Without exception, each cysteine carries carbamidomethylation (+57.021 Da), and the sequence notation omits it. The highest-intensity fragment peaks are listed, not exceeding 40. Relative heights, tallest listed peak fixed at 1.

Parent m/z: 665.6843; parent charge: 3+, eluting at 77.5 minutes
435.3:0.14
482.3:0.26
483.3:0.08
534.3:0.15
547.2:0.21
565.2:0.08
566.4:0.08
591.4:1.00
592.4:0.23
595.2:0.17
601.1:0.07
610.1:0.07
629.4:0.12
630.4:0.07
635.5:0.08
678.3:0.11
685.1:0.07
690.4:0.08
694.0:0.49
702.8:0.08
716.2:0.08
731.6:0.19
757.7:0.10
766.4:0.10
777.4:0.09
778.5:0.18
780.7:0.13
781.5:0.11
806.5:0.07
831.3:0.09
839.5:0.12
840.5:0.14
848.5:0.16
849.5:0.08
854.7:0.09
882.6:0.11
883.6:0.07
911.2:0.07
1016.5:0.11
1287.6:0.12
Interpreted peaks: y3 at 435.3, y4 at 534.3, b4-18 or y10^2 at 547.2, b4 at 565.2, y5 at 591.4, y5 iso1 at 592.4, y11^2 at 595.2, b10^2 at 610.1, b5 at 678.3, y6 at 690.4, b12-18^2 at 694.0, b12^2 at 702.8, y13^2 at 716.2, b13^2 at 731.6, y14^2 at 766.4, y7 at 777.4, b6 at 806.5, b15^2 at 854.7, b16^2 at 911.2, b8 at 1016.5, b11-18 at 1287.6
Rank 1: [Formyl]-CQFTLKPISDSVGVFLR
P(correct): 0.80
Observed mass: 1994.031 Da

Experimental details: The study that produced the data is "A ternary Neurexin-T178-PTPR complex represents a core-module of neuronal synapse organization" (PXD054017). The study's record names Mus musculus and Rattus norvegicus. Digest: trypsin. Precursor fragmentation: CID. Expect fragment mass errors of up to 0.5 m/z.